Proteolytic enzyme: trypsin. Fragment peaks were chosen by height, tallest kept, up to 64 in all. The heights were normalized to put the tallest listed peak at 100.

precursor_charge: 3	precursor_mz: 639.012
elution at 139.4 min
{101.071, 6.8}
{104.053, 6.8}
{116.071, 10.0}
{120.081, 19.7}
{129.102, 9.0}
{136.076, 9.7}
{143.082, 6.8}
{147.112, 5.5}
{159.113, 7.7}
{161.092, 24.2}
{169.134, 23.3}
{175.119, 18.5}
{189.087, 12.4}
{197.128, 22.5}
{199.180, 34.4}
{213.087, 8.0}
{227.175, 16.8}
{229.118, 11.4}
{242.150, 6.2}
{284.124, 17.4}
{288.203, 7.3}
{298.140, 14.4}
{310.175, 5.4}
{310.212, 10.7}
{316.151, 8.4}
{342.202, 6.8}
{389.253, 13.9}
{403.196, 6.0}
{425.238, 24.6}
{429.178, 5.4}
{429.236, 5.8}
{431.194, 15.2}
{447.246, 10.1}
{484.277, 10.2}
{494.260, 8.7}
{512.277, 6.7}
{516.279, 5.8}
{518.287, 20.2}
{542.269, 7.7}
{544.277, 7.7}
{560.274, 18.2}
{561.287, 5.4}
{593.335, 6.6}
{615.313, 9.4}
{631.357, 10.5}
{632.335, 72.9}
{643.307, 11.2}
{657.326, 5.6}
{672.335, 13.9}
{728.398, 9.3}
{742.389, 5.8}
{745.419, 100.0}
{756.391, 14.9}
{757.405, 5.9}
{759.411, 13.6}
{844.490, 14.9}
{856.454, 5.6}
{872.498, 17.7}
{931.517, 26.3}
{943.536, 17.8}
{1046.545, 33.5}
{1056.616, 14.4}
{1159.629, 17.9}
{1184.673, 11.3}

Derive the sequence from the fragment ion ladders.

The precursor m/z of 639.012 at charge 3+ translates to a neutral mass of 1914.014 Da.

y ladder from the C-terminus, baseline water + proton = 19.018:
y1 175.119: +156.101 = R
y2 288.203: +113.084 = L/I
y3 389.253: +101.050 = T
y4 518.287: +129.034 = E
y5 632.335: +114.048 = N
y6 745.419: +113.084 = L/I
y7 844.490: +99.071 = V
y8 931.517: +87.027 = S
y9 1046.545: +115.028 = D
y10 1159.629: +113.084 = L/I
Gap from the last y ion to MH+: 755.39 = an open gap

b ladder as read from the N-terminus, with a proton (1.007) as the base:
b2 227.175: +226.168 = a mass that would fit L/I + L/I
b3 342.202: +115.027 = D
b4 429.236: +87.034 = S
b5 560.274: +131.038 = M
b6 657.326: +97.052 = P
b7 756.391: +99.065 = V

Combined: <gap 226.168>DSMPVLDSVLNETLR. These steps give only the mass of each gap. Leu and Ile weigh the same, so both are written L.

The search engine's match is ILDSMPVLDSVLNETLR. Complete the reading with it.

IL accounts for the 226.168 gap (calc. 226.168).
The peptide's calculated mass is 1914.013 Da.

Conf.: 99%
Peak identities: 104.053 -> M immonium; 169.134 -> int. PV-CO; 175.119 -> y(1); 197.128 -> int. PV; 199.180 -> a(2); 227.175 -> b(2); 229.118 -> int. LD; 288.203 -> y(2); 298.140 -> int. LDS-H2O; 310.212 -> int. PVL; 316.151 -> int. LDS; 342.202 -> b(3); 389.253 -> y(3); 425.238 -> int. PVLD; 429.236 -> b(4); 518.287 -> y(4); 542.269 -> b(5)-H2O; 560.274 -> b(5); 615.313 -> y(5)-NH3; 632.335 -> y(5); 657.326 -> b(6); 728.398 -> y(6)-NH3; 745.419 -> y(6); 756.391 -> b(7); 844.490 -> y(7); 931.517 -> y(8); 1046.545 -> y(9); 1159.629 -> y(10)